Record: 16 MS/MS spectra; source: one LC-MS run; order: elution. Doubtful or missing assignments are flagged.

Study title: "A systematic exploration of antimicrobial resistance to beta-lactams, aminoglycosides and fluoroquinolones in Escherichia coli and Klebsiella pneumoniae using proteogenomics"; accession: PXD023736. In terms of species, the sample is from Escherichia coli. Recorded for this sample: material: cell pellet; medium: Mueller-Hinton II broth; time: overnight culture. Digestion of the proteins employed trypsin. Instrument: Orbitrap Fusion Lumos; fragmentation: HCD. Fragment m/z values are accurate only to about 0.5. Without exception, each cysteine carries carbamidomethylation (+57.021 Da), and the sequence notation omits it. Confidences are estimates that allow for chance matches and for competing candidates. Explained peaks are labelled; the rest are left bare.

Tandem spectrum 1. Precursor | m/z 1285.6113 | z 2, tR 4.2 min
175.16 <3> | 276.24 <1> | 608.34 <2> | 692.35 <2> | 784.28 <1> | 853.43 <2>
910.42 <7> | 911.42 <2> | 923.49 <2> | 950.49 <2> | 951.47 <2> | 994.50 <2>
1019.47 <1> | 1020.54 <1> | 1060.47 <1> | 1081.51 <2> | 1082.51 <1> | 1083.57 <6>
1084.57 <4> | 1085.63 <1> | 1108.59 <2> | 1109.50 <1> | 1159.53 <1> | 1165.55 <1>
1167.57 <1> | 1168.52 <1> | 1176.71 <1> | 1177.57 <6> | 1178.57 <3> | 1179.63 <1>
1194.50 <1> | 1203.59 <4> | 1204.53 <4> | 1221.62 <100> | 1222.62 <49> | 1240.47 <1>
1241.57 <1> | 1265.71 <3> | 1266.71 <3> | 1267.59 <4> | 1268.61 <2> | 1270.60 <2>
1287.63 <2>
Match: unidentified

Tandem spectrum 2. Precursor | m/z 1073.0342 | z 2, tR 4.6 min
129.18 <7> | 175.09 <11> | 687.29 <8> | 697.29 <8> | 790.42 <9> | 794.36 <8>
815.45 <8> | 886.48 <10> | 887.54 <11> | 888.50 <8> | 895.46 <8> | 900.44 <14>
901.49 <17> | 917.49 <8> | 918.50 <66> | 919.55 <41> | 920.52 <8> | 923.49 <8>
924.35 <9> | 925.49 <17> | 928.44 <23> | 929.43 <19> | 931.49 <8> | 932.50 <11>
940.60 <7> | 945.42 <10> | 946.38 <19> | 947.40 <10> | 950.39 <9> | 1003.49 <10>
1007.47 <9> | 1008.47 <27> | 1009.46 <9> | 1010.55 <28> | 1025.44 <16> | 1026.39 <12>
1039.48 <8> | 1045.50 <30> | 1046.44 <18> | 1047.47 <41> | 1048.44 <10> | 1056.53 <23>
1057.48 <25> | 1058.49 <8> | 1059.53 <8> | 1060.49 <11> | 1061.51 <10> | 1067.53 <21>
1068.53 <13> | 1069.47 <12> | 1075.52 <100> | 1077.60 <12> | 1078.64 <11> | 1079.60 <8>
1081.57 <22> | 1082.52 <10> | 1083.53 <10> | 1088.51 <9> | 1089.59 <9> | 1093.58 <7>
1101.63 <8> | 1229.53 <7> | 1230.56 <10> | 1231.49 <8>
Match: none found

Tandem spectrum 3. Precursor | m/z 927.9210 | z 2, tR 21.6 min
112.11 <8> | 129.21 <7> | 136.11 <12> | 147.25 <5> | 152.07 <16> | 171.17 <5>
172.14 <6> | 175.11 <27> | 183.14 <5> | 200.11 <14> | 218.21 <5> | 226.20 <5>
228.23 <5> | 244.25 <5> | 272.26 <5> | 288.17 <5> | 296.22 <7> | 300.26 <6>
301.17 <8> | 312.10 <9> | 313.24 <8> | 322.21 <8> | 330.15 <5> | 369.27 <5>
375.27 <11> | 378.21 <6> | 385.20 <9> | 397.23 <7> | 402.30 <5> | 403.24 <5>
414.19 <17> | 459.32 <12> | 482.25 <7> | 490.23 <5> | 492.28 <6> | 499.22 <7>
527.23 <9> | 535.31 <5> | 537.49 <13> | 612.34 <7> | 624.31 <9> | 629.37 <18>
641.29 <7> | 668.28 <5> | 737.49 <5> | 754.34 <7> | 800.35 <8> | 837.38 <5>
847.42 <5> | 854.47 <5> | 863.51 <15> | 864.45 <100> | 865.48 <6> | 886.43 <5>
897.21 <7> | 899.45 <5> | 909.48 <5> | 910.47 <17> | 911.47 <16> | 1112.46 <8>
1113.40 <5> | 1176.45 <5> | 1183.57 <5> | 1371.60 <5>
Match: unassigned

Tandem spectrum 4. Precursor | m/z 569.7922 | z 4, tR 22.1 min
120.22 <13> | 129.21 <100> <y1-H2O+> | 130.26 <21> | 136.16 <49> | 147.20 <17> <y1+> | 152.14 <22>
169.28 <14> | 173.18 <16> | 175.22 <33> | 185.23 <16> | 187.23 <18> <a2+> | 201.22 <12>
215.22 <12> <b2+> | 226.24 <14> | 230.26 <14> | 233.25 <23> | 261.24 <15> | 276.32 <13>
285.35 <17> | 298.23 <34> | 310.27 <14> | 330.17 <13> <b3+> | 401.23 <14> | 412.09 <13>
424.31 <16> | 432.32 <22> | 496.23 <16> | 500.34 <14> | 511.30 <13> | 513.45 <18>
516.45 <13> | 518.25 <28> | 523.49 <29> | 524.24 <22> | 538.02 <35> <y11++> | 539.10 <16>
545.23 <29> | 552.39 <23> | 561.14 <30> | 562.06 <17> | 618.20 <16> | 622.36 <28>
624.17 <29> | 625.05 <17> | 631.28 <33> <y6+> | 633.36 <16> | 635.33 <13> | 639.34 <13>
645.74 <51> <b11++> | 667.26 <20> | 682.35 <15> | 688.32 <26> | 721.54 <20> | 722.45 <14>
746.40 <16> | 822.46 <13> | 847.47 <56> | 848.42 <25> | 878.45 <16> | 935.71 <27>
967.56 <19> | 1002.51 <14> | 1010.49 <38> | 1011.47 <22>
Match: TIDELANECRSSVGLTQAALK
Probability: 0.55
Close rivals: n/a

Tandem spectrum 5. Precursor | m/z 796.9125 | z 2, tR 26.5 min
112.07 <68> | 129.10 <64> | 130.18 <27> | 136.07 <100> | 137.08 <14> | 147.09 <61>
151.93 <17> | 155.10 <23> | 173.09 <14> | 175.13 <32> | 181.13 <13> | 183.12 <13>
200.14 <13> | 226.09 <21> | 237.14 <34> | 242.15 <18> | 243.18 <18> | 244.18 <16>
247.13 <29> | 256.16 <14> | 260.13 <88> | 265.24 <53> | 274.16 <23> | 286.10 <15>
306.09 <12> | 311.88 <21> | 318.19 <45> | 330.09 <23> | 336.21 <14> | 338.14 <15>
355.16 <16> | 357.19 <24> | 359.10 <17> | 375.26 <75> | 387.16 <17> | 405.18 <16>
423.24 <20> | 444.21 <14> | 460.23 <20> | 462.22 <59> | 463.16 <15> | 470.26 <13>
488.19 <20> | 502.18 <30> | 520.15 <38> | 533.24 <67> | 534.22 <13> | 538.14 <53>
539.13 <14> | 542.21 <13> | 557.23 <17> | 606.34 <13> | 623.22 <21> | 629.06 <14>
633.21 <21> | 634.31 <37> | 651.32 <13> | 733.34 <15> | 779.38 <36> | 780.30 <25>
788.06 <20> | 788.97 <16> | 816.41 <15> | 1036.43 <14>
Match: unassigned

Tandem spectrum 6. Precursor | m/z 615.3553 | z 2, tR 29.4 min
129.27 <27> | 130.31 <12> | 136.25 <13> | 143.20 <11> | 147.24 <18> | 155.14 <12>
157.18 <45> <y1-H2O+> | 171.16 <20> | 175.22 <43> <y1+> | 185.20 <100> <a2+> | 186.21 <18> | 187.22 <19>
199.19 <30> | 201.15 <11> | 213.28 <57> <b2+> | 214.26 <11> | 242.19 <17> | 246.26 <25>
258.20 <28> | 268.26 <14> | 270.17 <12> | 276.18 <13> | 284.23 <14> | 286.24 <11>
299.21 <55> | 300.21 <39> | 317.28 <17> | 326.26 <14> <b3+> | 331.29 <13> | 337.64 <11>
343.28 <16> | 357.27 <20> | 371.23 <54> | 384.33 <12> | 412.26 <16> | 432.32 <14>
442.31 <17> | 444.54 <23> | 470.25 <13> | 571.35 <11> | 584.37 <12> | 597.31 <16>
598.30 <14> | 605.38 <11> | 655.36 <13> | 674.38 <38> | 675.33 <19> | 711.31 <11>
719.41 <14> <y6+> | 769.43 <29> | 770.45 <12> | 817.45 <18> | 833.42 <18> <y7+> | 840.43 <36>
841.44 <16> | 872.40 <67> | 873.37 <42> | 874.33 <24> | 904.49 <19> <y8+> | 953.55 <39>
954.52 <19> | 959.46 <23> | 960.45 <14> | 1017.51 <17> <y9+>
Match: LVLANAQM[+15.9949]VVR
Probability: 0.75
Close rivals: n/a

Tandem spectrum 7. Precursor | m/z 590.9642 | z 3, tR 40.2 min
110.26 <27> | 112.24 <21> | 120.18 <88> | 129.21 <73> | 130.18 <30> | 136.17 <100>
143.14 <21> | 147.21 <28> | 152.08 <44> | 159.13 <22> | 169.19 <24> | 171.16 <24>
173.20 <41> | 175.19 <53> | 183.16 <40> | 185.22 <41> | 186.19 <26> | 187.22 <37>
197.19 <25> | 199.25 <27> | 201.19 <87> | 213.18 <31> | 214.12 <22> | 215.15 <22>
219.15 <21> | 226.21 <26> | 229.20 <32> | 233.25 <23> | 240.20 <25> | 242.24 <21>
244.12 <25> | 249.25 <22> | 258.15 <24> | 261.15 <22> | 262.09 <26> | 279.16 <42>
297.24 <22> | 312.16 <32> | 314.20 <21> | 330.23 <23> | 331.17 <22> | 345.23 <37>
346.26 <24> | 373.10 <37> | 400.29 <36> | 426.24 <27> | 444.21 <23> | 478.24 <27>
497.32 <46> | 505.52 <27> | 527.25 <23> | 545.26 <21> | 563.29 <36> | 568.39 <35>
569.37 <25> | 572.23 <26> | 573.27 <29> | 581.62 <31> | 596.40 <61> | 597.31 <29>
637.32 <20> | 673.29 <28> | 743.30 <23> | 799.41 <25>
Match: not identified

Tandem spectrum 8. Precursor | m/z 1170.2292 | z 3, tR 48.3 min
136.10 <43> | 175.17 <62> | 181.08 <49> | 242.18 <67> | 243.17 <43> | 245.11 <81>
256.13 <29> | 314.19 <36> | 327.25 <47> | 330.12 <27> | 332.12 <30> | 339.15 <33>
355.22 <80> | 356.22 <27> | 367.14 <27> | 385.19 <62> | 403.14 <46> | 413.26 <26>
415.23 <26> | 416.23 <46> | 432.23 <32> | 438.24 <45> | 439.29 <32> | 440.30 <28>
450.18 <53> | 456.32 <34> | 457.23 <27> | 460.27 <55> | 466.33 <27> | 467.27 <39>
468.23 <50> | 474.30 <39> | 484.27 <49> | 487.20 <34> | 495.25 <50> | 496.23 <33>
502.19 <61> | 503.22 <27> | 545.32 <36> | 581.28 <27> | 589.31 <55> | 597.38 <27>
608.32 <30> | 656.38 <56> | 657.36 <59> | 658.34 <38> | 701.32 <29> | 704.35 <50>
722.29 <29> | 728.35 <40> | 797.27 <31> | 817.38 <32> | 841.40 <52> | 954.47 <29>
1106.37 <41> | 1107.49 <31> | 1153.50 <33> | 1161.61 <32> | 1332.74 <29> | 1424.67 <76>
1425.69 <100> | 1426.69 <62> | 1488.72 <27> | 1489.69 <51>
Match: unassigned

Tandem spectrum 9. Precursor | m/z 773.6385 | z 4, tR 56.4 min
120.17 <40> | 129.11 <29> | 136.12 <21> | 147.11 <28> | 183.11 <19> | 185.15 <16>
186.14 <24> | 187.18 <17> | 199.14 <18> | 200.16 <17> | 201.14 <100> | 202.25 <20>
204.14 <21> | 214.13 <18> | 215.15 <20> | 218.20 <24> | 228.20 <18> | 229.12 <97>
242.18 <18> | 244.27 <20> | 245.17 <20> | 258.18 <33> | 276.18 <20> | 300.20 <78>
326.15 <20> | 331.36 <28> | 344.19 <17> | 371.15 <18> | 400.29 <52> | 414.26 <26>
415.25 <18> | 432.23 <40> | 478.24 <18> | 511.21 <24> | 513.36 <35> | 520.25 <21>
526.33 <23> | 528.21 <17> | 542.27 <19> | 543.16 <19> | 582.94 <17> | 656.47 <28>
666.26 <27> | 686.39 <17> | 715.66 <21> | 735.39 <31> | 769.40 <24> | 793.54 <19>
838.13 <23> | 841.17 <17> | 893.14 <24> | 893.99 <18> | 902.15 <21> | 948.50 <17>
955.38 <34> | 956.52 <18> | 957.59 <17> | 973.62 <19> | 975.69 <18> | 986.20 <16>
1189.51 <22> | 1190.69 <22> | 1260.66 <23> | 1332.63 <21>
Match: no confident match

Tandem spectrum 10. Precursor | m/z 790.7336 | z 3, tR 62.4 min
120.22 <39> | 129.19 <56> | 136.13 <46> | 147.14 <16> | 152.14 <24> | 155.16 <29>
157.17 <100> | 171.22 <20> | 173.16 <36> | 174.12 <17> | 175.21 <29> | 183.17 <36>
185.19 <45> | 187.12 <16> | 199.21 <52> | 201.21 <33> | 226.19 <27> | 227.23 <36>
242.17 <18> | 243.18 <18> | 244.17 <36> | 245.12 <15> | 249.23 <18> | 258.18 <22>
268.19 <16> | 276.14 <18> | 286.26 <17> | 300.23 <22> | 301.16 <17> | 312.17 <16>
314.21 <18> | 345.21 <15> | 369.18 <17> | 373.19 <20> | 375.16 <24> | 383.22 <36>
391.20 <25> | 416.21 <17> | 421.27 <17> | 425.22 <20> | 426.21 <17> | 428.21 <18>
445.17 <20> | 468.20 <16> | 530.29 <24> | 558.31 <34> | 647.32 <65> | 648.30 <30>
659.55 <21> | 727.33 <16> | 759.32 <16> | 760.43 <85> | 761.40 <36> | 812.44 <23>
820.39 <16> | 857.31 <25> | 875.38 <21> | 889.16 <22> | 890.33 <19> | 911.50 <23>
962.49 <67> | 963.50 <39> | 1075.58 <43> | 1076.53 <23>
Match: unidentified

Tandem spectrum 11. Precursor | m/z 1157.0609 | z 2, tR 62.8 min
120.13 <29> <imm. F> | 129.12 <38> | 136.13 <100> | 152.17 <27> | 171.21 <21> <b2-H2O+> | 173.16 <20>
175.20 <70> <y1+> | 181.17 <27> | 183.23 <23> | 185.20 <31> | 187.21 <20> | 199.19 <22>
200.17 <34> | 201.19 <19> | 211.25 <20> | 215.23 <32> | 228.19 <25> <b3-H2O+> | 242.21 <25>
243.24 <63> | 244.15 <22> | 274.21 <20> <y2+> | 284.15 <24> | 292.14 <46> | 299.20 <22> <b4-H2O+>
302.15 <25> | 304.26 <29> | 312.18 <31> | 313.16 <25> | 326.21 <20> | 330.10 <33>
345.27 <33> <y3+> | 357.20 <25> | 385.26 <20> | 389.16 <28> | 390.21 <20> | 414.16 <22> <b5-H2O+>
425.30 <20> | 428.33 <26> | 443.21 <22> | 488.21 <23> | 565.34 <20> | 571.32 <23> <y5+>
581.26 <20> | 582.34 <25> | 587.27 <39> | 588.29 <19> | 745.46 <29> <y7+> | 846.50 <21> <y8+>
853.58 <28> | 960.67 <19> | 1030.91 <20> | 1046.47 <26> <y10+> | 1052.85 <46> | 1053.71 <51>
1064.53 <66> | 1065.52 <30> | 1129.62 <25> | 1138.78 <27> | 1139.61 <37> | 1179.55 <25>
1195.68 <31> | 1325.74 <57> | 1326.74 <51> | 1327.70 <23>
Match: STGADFGCQPVM[+15.9949]SLTSSLIAVR
Probability: 0.90
Close rivals: n/a
Molecular formula: C97H161N27O34S2
Monoisotopic mass: 2312.1141 Da

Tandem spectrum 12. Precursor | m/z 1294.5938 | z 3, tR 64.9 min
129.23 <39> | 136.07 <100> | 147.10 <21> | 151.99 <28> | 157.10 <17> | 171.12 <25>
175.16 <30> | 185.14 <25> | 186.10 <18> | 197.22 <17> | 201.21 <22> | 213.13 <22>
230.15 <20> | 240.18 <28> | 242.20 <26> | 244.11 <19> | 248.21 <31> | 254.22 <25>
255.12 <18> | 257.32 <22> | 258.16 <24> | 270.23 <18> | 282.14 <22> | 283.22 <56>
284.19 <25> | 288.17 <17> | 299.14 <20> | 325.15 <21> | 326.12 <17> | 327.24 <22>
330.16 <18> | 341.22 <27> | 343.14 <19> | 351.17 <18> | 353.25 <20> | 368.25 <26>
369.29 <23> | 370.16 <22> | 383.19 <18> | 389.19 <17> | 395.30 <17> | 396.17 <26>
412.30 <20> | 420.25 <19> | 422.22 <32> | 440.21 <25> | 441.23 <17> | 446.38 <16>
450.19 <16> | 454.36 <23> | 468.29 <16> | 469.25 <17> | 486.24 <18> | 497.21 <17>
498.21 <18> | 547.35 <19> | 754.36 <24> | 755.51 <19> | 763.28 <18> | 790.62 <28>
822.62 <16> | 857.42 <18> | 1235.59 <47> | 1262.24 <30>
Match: unknown

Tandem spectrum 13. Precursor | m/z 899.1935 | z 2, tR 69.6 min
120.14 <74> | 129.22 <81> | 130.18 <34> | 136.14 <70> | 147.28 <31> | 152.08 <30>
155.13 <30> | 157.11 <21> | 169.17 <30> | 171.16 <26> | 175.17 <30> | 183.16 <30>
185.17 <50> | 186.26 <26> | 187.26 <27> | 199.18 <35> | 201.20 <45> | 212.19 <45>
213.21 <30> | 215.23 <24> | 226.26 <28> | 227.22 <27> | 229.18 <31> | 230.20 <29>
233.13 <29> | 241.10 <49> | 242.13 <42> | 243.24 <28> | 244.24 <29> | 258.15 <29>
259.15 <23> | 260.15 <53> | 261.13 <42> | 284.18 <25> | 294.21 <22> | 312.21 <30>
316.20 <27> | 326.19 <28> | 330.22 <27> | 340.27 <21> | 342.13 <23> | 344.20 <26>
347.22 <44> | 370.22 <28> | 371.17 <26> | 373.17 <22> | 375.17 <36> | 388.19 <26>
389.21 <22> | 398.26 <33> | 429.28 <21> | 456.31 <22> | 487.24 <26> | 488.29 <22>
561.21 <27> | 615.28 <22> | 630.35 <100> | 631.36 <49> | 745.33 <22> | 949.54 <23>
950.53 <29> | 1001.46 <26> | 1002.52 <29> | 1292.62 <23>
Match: unassigned

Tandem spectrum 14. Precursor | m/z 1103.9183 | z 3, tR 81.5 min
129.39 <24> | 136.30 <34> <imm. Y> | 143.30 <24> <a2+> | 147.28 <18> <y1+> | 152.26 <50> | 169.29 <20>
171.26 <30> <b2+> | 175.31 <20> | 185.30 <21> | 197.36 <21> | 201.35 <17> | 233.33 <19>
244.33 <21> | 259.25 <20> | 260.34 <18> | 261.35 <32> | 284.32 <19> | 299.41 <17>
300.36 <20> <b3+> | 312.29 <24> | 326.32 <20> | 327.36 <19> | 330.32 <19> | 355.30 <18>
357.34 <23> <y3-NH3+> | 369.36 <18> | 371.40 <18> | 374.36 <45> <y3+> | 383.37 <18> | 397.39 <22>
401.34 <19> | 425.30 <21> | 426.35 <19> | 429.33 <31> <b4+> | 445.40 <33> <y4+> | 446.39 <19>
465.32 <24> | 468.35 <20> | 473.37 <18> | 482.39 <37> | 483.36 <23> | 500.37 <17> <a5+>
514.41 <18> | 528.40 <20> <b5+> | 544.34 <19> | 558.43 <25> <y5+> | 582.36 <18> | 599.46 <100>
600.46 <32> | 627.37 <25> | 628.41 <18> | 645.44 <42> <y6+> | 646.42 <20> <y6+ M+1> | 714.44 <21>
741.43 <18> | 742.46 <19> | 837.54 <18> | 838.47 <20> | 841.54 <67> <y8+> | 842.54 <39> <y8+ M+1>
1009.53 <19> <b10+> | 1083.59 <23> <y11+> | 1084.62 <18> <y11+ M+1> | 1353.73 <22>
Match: GIEEVGPNNVPYIVATITSNSAGGQPVSLANLK
Probability: 0.90
Close rivals: n/a
Molecular formula: C145H237N39O49
Monoisotopic mass: 3308.7252 Da

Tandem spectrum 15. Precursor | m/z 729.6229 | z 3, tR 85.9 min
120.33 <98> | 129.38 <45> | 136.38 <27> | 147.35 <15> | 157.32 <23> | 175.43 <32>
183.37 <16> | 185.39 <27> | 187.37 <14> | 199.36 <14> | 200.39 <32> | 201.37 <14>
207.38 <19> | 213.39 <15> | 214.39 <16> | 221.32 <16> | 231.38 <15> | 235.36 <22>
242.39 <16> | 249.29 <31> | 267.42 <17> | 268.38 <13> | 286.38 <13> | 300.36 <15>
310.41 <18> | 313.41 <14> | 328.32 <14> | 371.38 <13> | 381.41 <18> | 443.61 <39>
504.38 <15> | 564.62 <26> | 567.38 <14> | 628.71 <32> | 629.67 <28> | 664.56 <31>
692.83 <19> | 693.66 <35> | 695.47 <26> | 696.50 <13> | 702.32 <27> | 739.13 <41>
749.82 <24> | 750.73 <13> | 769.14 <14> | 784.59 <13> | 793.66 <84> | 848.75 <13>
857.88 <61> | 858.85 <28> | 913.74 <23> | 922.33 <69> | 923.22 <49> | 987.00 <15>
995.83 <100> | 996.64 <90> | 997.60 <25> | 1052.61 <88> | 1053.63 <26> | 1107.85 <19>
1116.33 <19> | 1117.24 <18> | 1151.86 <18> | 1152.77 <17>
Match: none found

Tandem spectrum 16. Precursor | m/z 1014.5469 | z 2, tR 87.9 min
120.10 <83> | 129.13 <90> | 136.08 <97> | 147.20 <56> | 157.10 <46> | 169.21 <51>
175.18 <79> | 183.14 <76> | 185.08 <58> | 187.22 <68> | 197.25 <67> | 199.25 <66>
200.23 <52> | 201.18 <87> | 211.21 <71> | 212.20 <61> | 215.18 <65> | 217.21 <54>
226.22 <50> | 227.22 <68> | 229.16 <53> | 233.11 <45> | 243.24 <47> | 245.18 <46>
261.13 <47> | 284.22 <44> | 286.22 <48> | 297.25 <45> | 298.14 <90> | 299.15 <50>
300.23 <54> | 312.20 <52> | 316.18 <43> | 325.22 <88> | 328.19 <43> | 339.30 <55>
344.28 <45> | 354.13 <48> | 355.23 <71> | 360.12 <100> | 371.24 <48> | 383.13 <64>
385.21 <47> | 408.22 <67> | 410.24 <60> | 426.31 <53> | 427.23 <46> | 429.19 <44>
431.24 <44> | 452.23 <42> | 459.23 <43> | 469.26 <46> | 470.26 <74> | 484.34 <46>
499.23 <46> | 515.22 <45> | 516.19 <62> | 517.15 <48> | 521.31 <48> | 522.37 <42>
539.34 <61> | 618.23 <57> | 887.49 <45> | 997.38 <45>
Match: none found